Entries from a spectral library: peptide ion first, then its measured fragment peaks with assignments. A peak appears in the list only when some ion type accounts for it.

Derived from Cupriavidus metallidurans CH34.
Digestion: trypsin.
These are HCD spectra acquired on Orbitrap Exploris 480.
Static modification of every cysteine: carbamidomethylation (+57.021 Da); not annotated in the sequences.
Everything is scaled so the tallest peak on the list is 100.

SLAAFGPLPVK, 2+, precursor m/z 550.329
#1 120.081 / 18 <F immonium>
#2 129.102 / 21 <y1-H2O+>
#3 130.087 / 5 <y1-NH3+>
#4 147.112 / 17 <y1+>
#5 173.128 / 100 <a2+>
#6 201.123 / 44 <b2+>
#7 246.182 / 4 <y2+>
#8 272.160 / 24 <b3+>
#9 343.234 / 44 <y3+>
#10 553.371 / 8 <y5+>
#11 610.390 / 26 <y6+>
#12 757.458 / 18 <y7+>
#13 828.496 / 13 <y8+>
#14 899.537 / 29 <y9+>
Match probability: 99%

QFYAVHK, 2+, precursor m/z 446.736
#1 101.071 / 18 <a1+>
#2 110.071 / 72 <H immonium>
#3 120.081 / 33 <F immonium>
#4 129.102 / 26 <y1-H2O+>
#5 130.086 / 17 <y1-NH3+>
#6 136.076 / 100 <Y immonium>
#7 147.112 / 16 <y1+>
#8 207.113 / 21 <internal YA-CO>
#9 209.139 / 4 <internal VH-CO>
#10 235.108 / 8 <internal YA>
#11 237.136 / 9 <internal VH>
#12 248.138 / 13 <a2+>
#13 258.124 / 13 <b2-H2O+>
#14 259.107 / 3 <b2-NH3+>
#15 266.160 / 20 <y2-H2O+>
#16 276.136 / 2 <b2+>
#17 284.171 / 36 <y2+>
#18 308.172 / 9 <internal AVH>
#19 365.229 / 2 <y3-H2O+>
#20 373.685 / 3 <b6++>
#21 383.238 / 12 <y3+>
#22 421.188 / 7 <b3-H2O+>
#23 422.174 / 11 <b3-NH3+>
#24 436.265 / 2 <y4-H2O+>
#25 437.733 / 8 <p-H2O++>
#26 438.230 / 7 <p-NH3++>
#27 439.198 / 2 <b3+>
#28 454.276 / 21 <y4+>
#29 471.231 / 7 <internal YAVH>
#30 492.223 / 22 <b4-H2O+>
#31 591.297 / 13 <b5-H2O+>
#32 617.338 / 23 <y5+>
#33 746.366 / 4 <b6+>
#34 764.409 / 3 <y6+>
Match probability: 99%

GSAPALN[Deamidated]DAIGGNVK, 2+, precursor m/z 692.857
#1 145.061 / 6 <b2+>
#2 147.113 / 15 <y1+>
#3 198.087 / 23 <b3-H2O+>
#4 216.098 / 17 <b3+>
#5 240.134 / 14 <internal APA>
#6 246.180 / 7 <y2+>
#7 282.182 / 18 <internal PAL>
#8 302.099 / 5 <internal N[Deamidated]DA>
#9 328.163 / 5 <internal GGNV>
#10 356.193 / 6 <a5+>
#11 360.227 / 5 <y3+>
#12 366.178 / 7 <b5-H2O+>
#13 384.186 / 6 <b5+>
#14 397.209 / 9 <internal PALN[Deamidated]>
#15 400.220 / 7 <y4-NH3+>
#16 415.183 / 7 <internal ALN[Deamidated]D>
#17 417.248 / 6 <y4+>
#18 474.268 / 39 <y5+>
#19 512.231 / 6 <internal PALN[Deamidated]D>
#20 585.310 / 30 <y12++>
#21 587.353 / 14 <y6+>
#22 658.390 / 26 <y7+>
#23 773.411 / 26 <y8+>
#24 870.433 / 5 <y9-H2O+>
#25 888.438 / 100 <y9+>
#26 1001.520 / 52 <y10+>
#27 1072.562 / 33 <y11+>
#28 1169.616 / 18 <y12+>
Match probability: 99%

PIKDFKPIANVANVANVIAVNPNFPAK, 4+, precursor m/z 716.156
#1 201.123 / 39 <y2-NH3+>
#2 211.143 / 37 <b2+>
#3 212.102 / 39 <internal NP>
#4 213.160 / 31 <internal VI>
#5 214.118 / 41 <internal NV>
#6 285.156 / 32 <internal ANV>
#7 315.203 / 57 <y3+>
#8 462.270 / 27 <y4+>
#9 647.881 / 31 <b12++>
#10 673.368 / 100 <y6+>
#11 704.905 / 62 <b13++>
#12 729.423 / 27 <b6+>
#13 787.408 / 64 <y7+>
#14 789.954 / 40 <b15++>
#15 846.975 / 29 <b16++>
#16 886.478 / 55 <y8+>
#17 957.515 / 72 <y9+>
#18 1070.588 / 42 <y10+>
Match probability: 99%